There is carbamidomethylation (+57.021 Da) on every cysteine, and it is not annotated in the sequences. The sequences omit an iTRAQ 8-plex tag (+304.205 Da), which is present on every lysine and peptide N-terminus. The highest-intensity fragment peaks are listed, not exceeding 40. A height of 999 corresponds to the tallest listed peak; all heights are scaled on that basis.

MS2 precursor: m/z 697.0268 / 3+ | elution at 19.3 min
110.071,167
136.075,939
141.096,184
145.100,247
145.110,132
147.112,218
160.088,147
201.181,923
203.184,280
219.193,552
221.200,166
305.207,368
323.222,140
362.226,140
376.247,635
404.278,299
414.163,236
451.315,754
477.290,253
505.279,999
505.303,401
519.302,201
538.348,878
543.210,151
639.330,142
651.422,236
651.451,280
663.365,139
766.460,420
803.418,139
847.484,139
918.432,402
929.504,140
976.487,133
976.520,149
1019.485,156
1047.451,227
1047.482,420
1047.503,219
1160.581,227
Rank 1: AEPSNDELYDLSK, probability 0.99
Modifications: only the fixed ones
Formula: C77[13C]14H145N21[15N]2O32
Monoisotopic mass: 2088.0836 Da
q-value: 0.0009
Order not shown by the fragments: P3-N5
Peaks accounted for:
505.279 → b2
136.075 → imm. Y
538.348 → y2
451.315 → y1
376.247 → b1
766.460 → y4
1047.482 → b7
918.432 → b6
477.290 → a2
651.422 → y3
1160.581 → b8
1019.485 → a7
929.504 → y5
803.418 → b5

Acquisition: Source species: Arachis hypogaea. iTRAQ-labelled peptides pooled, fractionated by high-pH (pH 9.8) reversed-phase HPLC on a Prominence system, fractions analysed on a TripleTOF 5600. Sample conditions: run type: fraction series; material: shell; extract: high-pH reversed-phase peptide fraction; itraq channels: mixed treatment conditions. Proteins were cut into peptides with trypsin. Mass spectrometer used: TripleTOF 5600.